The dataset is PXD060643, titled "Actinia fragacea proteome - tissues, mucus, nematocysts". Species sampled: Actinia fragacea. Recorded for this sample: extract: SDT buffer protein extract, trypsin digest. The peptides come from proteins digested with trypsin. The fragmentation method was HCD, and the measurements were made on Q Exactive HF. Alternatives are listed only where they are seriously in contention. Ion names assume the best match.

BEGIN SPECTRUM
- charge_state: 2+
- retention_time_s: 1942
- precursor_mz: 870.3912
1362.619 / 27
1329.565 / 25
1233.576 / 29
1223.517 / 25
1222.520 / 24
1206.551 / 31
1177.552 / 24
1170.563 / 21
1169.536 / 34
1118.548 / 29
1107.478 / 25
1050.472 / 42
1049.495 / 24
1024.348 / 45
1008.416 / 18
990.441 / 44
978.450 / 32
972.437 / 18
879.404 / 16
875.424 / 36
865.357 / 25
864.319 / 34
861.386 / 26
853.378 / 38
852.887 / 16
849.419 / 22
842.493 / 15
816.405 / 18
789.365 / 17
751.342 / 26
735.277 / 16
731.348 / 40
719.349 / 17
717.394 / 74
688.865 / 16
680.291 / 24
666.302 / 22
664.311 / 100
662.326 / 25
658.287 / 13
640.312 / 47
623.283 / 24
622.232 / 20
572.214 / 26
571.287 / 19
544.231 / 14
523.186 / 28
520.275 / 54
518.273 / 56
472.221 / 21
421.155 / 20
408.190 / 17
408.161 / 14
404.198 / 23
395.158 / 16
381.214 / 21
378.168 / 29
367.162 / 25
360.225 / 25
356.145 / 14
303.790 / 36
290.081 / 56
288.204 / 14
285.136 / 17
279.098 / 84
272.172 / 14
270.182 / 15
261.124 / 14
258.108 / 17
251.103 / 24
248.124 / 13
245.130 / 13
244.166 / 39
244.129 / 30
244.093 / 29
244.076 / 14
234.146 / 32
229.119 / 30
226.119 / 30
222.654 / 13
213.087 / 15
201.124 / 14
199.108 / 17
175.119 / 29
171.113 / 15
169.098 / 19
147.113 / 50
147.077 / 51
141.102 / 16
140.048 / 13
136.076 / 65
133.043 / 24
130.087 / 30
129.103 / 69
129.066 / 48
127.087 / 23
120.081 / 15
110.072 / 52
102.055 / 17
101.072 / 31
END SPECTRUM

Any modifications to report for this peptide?
None to report.

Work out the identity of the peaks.
279.098 b(2)+
129.103 y(1)-H2O+
136.076 Imm-Y
518.273 y(4)+
110.072 Imm-H
147.113 y(1)+
990.441 y(8)+
731.348 y(12)++
875.424 y(7)+
234.146 y(2)+
978.450 b(8)+
130.087 y(1)-NH3+
1118.548 y(9)+
1233.576 y(10)+
378.168 b(3)+
1362.619 y(11)+
861.386 precursor-H2O++
1107.478 b(9)+
865.357 b(7)+
1223.517 b(10)+ 13C
680.291 b(11)++
1222.520 b(10)+
251.103 a(2)+
381.214 y(3)+
622.232 b(5)+
972.437 y(8)-H2O+
102.055 Imm-E
120.081 Imm-F

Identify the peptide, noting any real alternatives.
YDVEDKDLEDHFSK
Confidence: secure, 99%
Could also be: nothing close

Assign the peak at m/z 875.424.
m/z 875.424 is y(7)+: the last 7 residues (LEDHFSK), charge 1+.